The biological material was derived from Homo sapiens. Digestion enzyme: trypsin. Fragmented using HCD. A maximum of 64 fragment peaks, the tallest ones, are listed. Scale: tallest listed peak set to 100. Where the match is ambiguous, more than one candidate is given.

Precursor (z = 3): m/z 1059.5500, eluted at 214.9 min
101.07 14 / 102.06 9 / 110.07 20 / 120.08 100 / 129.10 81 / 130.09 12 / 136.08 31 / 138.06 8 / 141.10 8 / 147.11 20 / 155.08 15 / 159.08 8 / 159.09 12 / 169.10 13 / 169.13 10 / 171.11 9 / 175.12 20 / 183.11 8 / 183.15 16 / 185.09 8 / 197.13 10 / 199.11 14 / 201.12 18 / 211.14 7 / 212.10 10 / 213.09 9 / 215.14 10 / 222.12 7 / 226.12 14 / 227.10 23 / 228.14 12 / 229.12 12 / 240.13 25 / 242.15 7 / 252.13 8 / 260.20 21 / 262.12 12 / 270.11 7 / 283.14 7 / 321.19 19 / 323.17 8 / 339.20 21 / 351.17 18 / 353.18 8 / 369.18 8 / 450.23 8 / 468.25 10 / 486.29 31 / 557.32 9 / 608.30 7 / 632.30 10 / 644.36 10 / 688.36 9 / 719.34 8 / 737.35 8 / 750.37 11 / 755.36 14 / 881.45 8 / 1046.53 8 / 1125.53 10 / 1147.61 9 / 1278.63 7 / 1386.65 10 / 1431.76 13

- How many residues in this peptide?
  Its length is 29 residues.

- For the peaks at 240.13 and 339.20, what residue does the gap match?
  The distance between the peaks is 99.07, which fits the residue mass of valine (V), 99.07.

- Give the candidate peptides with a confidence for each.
  (-17.03)-QKVEGTEPTTAFNLFVGNLNFNKSAPELK (prob. 0.99)

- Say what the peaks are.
  101.07 = imm. Q | 102.06 = imm. E | 120.08 = imm. F | 129.10 = y1-H2O | 130.09 = y1-NH3 | 141.10 = internal-AP-CO | 147.11 = y1 | 159.08 = internal-GT | 169.10 = internal-AP | 171.11 = internal-PT-CO | 199.11 = internal-PT | 201.12 = internal-VE-CO | 222.12 = b2-H2O | 227.10 = internal-EP | 228.14 = internal-NL | 229.12 = internal-VE | 240.13 = b2 | 260.20 = y2 | 262.12 = internal-FN | 321.19 = b3-H2O | 339.20 = b3 | 369.18 = b7-H2O²⁺ | 450.23 = b4-H2O | 468.25 = b4 | 486.29 = y4 | 557.32 = y5 | 608.30 = b6-H2O | 632.30 = internal-PTTAFN | 644.36 = y6 | 737.35 = b7-H2O | 750.37 = b14²⁺ | 755.36 = b7 | 1125.53 = b11 | 1147.61 = y10 | 1386.65 = b13 | 1431.76 = y13

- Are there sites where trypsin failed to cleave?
  Missed cleavages: 2; C-terminal to K2 and K23.

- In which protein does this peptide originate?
  Nucleolin (NCL, P19338), residues 296 to 324.